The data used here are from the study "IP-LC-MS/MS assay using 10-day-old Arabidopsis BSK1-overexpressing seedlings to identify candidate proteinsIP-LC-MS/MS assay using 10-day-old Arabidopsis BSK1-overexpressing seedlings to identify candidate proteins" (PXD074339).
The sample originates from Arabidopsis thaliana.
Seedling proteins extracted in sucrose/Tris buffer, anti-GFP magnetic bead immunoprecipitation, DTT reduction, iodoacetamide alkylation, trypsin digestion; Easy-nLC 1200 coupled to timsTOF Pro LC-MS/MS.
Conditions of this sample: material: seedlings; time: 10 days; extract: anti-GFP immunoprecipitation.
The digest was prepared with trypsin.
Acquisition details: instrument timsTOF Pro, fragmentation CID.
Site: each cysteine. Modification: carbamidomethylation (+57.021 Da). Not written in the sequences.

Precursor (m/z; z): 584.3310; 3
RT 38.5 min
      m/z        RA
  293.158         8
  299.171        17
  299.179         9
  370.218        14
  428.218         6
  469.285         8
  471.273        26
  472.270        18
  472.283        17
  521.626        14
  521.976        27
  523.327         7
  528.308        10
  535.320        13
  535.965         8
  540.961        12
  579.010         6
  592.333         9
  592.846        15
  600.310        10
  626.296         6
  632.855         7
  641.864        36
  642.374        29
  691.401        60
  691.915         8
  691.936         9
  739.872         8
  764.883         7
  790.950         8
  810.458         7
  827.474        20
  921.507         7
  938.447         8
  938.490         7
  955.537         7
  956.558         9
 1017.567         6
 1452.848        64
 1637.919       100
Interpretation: IGQAVVDIQDKIPQAR
Assignment confidence: confident
Calculated mass: 1749.9737 Da | Matched intensity: 58% | Backbone bonds with an ion: 9 of 15 | Observed mass: 1749.971 Da | Order not fixed by the main ion series: D7-I8, D10-I12, P13-R16
Peak assignments:
299.171,b3
370.218,b4
469.285,b5
471.273,y4
592.333,y10(2+)
632.855,y11-H2O(2+)
641.864,y11(2+)
691.401,y12(2+)
790.950,y14(2+)
810.458,y7-NH3
827.474,y7
955.537,y8
1452.848,y13
1637.919,y15